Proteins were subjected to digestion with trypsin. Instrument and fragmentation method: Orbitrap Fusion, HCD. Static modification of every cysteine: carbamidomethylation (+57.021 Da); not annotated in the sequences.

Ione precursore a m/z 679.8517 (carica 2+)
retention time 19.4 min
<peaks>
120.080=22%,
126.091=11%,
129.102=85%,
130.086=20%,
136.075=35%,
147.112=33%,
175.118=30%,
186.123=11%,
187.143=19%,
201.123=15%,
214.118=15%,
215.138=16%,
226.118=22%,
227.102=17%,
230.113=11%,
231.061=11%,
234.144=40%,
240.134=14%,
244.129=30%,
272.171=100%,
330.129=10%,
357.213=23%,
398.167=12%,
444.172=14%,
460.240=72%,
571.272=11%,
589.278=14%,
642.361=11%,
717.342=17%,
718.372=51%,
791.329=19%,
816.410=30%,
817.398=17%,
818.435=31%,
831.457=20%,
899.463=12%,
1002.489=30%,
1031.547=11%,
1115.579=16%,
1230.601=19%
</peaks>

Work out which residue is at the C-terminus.
Lysine (K)

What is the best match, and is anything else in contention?
KDIWVQEPESK
Match probability: 0.99

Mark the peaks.
- y1-H2O, 129.102
- y4, 460.240
- y2, 234.144
- y1, 147.112
- y8, 1002.489
- b2, 244.129
- y7, 816.410
- b3, 357.213
- b2-H2O, 226.118
- y1-NH3, 130.086
- y10, 1230.601
- b2-NH3, 227.102
- y6, 717.342
- y9, 1115.579
- y5, 589.278
- b7, 899.463
- y5-H2O, 571.272
- b5, 642.361

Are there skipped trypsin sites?
The count is 1, after K1.